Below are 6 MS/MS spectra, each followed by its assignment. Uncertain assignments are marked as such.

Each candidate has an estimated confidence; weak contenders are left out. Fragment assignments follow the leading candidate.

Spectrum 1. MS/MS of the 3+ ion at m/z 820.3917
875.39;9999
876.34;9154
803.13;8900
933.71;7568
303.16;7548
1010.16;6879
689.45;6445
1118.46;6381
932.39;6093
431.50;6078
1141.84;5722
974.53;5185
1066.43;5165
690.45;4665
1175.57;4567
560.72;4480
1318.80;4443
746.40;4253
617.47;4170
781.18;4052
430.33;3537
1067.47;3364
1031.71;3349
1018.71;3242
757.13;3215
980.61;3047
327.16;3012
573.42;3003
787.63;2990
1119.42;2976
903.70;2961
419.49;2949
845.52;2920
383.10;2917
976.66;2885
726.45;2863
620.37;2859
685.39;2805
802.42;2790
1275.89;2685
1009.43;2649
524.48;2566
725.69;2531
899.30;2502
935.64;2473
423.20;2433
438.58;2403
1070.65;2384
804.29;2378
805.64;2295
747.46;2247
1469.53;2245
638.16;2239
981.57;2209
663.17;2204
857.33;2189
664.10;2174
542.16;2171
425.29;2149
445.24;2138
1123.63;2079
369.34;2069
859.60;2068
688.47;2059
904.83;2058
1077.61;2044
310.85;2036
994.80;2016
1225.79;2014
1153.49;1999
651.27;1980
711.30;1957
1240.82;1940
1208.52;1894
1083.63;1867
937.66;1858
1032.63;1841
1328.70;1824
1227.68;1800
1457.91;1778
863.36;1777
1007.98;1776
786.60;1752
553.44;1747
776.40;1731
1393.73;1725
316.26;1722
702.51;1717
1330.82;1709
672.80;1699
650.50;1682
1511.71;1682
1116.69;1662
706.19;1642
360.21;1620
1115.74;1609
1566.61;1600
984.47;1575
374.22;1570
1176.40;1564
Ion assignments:
| m/z | ion |
|---|---|
| 303.16 | y(2) |
| 374.22 | a(3) |
| 431.50 | y(3) |
| 620.37 | b(5)-18 |
| 689.45 | y(5) |
| 781.18 | y(13)^2 |
| 875.39 | y(6) |
| 899.30 | b(7) |
| 974.53 | y(7) |
| 1031.71 | y(8) |
| 1032.63 | y(8) M+1 |
| 1118.46 | y(9) |
| 1119.42 | y(9) M+1 |
| 1123.63 | b(9)-18 |
| 1318.80 | y(11) |
Call: [Carbamidomethyl]-ETNVHC[Carbamidomethyl]TLELSSGVWEEKQR (prob. 0.65)
Observed mass: 2458.153 Da

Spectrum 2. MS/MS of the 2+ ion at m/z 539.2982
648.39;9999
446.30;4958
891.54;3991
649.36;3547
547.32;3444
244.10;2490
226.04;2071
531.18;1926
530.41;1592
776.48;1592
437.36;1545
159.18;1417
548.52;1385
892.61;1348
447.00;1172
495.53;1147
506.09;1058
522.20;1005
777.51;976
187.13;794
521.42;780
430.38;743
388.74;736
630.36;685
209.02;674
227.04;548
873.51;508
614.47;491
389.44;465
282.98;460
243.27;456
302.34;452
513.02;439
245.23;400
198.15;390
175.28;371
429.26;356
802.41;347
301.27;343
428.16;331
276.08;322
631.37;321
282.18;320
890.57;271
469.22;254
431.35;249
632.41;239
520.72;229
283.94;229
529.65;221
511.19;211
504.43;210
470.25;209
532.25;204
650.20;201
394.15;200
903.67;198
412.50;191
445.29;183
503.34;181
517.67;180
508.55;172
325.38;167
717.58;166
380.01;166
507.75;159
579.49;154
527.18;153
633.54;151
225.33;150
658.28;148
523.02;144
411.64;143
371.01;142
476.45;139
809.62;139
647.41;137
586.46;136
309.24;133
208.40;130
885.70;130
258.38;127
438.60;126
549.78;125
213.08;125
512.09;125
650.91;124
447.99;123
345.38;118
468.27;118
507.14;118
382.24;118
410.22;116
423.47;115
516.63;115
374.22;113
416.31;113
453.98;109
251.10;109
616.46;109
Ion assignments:
| m/z | ion |
|---|---|
| 159.18 | a(2) |
| 175.28 | y(1) |
| 187.13 | b(2) |
| 276.08 | y(2) |
| 388.74 | y(7)^2 |
| 429.26 | y(4)-17 |
| 430.38 | b(4) |
| 431.35 | b(4) M+1 |
| 437.36 | y(8)-18^2 |
| 446.30 | y(4) |
| 530.41 | prec-18^2 |
| 547.32 | y(5) |
| 548.52 | y(5) M+1 |
| 630.36 | y(6)-18 |
| 648.39 | y(6) |
| 649.36 | y(6) M+1 |
| 776.48 | y(7) |
| 777.51 | y(7) M+1 |
| 802.41 | b(8) |
| 873.51 | y(8)-18 |
| 891.54 | y(8) |
| 892.61 | y(8) M+1 |
Call: SVN[Deamidated]KTTGLTR (prob. 0.99)
Calculated mass: 1076.5826 Da
Precursor error: -0.7 ppm
Backbone bonds with an ion: 7 of 9
Observed mass: 1076.582 Da

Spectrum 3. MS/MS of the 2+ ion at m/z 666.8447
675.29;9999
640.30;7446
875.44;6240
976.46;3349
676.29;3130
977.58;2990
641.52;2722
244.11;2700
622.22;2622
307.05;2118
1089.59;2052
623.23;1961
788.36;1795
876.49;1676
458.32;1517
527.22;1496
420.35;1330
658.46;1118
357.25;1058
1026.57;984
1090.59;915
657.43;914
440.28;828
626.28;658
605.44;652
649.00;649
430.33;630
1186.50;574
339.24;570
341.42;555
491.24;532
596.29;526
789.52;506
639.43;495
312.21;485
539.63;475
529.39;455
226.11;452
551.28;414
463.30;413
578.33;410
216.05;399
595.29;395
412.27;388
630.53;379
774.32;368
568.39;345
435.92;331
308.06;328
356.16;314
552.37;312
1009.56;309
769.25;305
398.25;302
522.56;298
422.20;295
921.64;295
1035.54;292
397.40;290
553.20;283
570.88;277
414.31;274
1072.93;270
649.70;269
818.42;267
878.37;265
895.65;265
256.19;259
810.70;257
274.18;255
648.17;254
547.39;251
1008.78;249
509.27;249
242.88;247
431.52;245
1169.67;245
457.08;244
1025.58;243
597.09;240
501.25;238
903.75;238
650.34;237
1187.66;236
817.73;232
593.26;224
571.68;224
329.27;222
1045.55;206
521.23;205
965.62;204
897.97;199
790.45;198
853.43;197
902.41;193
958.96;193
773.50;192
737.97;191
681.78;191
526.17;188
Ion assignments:
| m/z | ion |
|---|---|
| 216.05 | a(2) |
| 226.11 | b(2)-18 |
| 244.11 | b(2) |
| 307.05 | y(2) |
| 339.24 | b(3)-18 |
| 357.25 | b(3) |
| 420.35 | y(3) |
| 430.33 | a(4) |
| 440.28 | b(4)-18 |
| 458.32 | b(4) |
| 491.24 | y(4) |
| 527.22 | b(5)-18 |
| 578.33 | y(5) |
| 640.30 | b(6)-18 |
| 675.29 | y(6) |
| 676.29 | y(6) M+1 |
| 788.36 | y(7) |
| 789.52 | y(7) M+1 |
| 875.44 | y(8) |
| 876.49 | y(8) M+1 |
| 976.46 | y(9) |
| 1009.56 | b(10)-17 |
| 1026.57 | b(10) |
| 1089.59 | y(10) |
| 1090.59 | y(10) M+1 |
| 1186.50 | b(11) |
| 1187.66 | b(11) M+1 |
Call: N[Deamidated]QLTSLPSAIC[Carbamidomethyl]K (prob. 0.90); alternatively NQ[Deamidated]LTSLPSAIC[Carbamidomethyl]K (prob. 0.10)
The fragments leave the site open.
Calculated mass: 1331.6755 Da
Precursor error: -0.5 ppm
Backbone bonds with an ion: 10 of 11
Observed mass: 1331.675 Da

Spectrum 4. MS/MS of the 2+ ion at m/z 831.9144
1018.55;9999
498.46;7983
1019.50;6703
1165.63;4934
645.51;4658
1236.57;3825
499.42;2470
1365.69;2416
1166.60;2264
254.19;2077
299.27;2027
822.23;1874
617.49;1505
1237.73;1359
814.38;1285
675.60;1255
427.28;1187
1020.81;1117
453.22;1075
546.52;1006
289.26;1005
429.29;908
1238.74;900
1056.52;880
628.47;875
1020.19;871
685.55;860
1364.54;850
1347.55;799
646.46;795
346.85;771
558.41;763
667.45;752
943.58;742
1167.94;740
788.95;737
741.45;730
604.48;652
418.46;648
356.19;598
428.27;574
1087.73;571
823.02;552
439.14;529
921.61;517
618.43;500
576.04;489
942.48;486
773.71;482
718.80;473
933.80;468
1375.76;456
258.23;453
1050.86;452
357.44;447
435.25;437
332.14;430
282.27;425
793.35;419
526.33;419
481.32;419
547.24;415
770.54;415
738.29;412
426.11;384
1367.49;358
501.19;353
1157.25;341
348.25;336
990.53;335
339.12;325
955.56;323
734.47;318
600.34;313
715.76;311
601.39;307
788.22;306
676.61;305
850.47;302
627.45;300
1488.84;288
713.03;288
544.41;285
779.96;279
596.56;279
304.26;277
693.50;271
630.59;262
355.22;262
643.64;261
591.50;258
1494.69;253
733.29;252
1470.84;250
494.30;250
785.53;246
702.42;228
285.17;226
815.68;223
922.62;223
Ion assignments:
| m/z | ion |
|---|---|
| 282.27 | b(2)-17 |
| 289.26 | y(3) |
| 299.27 | b(2) |
| 418.46 | y(4) |
| 427.28 | b(3) |
| 481.32 | b(4)-17 |
| 498.46 | b(4) |
| 499.42 | b(4) M+1 |
| 546.52 | y(6) |
| 617.49 | a(5) |
| 627.45 | b(5)-18 |
| 628.47 | b(5)-17 |
| 645.51 | b(5) |
| 646.46 | b(5) M+1 |
| 675.60 | y(7) |
| 676.61 | y(7) M+1 |
| 822.23 | y(8) |
| 921.61 | y(9) |
| 922.62 | y(9) M+1 |
| 1018.55 | y(10) |
| 1019.50 | y(10) M+1 |
| 1165.63 | y(11) |
| 1166.60 | y(11) M+1 |
| 1236.57 | y(12) |
| 1237.73 | y(12) M+1 |
| 1364.54 | y(13) |
| 1470.84 | b(14)-18 |
| 1488.84 | b(14) |
Call: [Carbamidomethyl]-IQQAFPVFEGAEGGR (prob. 0.65)
Observed mass: 1661.814 Da

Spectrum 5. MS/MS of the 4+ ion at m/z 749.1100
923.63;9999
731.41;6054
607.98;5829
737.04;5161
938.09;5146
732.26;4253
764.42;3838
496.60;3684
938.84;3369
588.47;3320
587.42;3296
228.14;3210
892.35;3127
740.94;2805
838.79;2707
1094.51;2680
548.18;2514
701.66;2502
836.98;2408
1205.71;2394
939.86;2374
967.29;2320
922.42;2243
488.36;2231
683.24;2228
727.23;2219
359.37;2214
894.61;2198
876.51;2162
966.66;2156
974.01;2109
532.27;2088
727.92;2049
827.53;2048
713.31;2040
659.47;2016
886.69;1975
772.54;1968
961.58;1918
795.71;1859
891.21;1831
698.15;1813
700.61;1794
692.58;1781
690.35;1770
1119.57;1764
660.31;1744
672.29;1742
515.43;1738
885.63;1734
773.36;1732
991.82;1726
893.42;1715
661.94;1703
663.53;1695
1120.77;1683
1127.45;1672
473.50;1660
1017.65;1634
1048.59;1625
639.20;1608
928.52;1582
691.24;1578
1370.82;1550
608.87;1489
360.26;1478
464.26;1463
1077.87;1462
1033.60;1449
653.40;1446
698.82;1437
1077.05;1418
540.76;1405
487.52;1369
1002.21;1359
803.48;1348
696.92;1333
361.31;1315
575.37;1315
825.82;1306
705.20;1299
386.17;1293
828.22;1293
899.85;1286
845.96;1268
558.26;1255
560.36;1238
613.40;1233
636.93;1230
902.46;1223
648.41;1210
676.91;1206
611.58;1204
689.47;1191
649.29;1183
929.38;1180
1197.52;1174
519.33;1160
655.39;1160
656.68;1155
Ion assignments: -
Call: not identified
Observed mass: 2992.411 Da

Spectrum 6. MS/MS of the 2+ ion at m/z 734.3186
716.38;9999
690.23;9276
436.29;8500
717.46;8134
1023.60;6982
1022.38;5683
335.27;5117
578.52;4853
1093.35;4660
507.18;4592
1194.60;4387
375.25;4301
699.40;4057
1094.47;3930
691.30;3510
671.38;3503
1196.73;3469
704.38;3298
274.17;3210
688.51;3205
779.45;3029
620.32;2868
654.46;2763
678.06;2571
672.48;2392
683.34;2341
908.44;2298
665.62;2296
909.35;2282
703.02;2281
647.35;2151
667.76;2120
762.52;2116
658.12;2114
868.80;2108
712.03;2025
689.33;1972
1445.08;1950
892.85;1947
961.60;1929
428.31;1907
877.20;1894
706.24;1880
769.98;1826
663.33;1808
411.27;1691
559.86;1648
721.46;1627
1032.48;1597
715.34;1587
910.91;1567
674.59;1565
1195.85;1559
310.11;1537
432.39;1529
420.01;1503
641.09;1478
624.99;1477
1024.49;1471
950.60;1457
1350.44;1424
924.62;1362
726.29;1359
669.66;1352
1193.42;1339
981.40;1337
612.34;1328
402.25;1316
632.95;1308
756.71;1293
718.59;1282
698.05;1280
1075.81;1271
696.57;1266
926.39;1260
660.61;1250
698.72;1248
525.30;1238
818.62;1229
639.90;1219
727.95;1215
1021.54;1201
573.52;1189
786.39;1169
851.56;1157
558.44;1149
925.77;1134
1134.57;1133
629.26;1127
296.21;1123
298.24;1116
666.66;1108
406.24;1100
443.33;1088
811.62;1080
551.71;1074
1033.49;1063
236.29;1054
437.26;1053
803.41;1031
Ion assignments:
| m/z | ion |
|---|---|
| 274.17 | b(2) |
| 335.27 | y(2) |
| 375.25 | b(3) |
| 428.31 | b(4)-18 |
| 436.29 | y(3) |
| 437.26 | y(3) M+1 |
| 507.18 | y(4) |
| 578.52 | y(5) |
| 647.35 | y(6)-18 |
| 654.46 | y(12)^2 |
| 671.38 | b(6)-18 |
| 779.45 | y(7) |
| 786.39 | b(7)-17 |
| 803.41 | b(7) |
| 908.44 | y(8) |
| 961.60 | b(9) |
| 1022.38 | y(9) |
| 1032.48 | b(10) |
| 1033.49 | b(10) M+1 |
| 1093.35 | y(10) |
| 1094.47 | y(10) M+1 |
| 1194.60 | y(11) |
Call: C[Carbamidomethyl]LTANQ[Deamidated]NSAATC[Carbamidomethyl]R (prob. 0.80); alternatively C[Carbamidomethyl]LTAN[Deamidated]QNSAATC[Carbamidomethyl]R (prob. 0.10); alternatively C[Carbamidomethyl]LTANQN[Deamidated]SAATC[Carbamidomethyl]R (prob. 0.05)
The fragments leave the site open.
Observed mass: 1466.623 Da

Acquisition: The sample is from Mus musculus. Proteins were digested with trypsin. For these measurements the instrument was LTQ Orbitrap. Fragment m/z values are accurate only to about 0.5.